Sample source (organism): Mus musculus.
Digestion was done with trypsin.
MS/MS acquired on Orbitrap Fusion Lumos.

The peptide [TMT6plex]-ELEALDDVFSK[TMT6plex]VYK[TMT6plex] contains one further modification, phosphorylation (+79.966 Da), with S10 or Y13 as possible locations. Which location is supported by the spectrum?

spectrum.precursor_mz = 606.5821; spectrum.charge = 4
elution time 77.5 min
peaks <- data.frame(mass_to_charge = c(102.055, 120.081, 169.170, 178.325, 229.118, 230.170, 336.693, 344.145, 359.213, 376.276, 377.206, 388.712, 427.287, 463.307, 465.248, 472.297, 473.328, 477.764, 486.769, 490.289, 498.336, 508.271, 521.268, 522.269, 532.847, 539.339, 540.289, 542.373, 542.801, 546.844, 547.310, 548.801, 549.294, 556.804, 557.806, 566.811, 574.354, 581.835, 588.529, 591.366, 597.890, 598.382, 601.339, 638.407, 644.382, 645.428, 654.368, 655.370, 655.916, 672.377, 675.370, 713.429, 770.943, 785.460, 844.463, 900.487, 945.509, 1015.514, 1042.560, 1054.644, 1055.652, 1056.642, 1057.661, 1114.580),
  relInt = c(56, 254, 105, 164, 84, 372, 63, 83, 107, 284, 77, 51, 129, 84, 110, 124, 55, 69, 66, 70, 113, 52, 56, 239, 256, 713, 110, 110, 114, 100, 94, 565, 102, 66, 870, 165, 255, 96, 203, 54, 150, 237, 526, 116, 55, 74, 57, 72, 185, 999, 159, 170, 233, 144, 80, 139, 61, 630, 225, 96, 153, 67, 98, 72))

The modified site is S10, giving [TMT6plex]-ELEALDDVFS[Phospho]K[TMT6plex]VYK[TMT6plex]. For y4++ at 498.336, y2 at 539.339 and y3 at 638.407, S10 gives a match and placement on Y13 gives none.

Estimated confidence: 99%
Peak labels: 102.055 [immonium E], 120.081 [immonium F], 229.118 [int LD], 230.170 [cleaved tag], 344.145 [int LDD], 359.213 [b1], 376.276 [y1], 472.297 [b2], 498.336 [y4++], 532.847 [y5-H3PO4++], 539.339 [y2], 581.835 [y5++], 601.339 [b3], 638.407 [y3], 644.382 [a4], 654.368 [b4-H2O], 655.370 [y6++], 655.916 [y7-H3PO4++], 672.377 [b4], 713.429 [y8-H3PO4++], 770.943 [y9-H3PO4++], 785.460 [b5], 844.463 [b11-H3PO4++], 900.487 [b6], 1015.514 [b7], 1114.580 [b8]